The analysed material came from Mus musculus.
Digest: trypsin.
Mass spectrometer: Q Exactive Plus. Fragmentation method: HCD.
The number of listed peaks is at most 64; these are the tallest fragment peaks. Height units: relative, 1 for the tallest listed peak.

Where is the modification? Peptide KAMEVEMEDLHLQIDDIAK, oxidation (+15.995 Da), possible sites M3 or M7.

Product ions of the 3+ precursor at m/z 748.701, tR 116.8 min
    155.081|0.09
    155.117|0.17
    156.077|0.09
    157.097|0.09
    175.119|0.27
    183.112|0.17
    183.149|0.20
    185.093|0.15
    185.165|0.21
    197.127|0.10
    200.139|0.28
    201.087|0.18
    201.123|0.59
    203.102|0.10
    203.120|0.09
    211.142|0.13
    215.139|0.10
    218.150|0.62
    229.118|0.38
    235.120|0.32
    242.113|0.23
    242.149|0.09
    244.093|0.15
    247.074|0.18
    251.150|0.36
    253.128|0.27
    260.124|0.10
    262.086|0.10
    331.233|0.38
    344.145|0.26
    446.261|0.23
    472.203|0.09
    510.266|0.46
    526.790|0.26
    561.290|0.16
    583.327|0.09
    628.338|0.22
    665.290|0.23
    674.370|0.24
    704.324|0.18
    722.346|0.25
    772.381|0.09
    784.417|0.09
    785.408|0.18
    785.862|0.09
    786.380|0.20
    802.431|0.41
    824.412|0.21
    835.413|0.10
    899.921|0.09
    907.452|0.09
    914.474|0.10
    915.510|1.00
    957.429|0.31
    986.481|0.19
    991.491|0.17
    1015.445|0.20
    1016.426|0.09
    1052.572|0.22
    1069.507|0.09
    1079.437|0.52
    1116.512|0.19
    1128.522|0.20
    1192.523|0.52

The peptide is KAM[+15.9949]EVEMEDLHLQIDDIAK, with the modification on M3. b6 at 704.324 and y14(2+) at 835.413 can be matched with the modification on M3, but not with it on M7.

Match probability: 0.95
Identified fragments:
ion	m/z
b2-NH3	183.112
b2	200.139
y2-NH3	201.123
y2	218.150
int. EV	229.118
int. LQ	242.149
int. LH	251.150
y3	331.233
int. IDD	344.145
y4	446.261
int. QIDD	472.203
y9(2+)	526.790
y5	561.290
y10(2+)	583.327
b11(2+)	665.290
y6	674.370
b6	704.324
y7-H2O	784.417
y7-NH3	785.408
b13(2+)	785.862
y7	802.431
y14(2+)	835.413
b15(2+)	899.921
y8	915.510
b16(2+)	957.429
b9-CH4SO	1015.445
y9	1052.572
b9	1079.437
b10-CH4SO	1128.522
b10	1192.523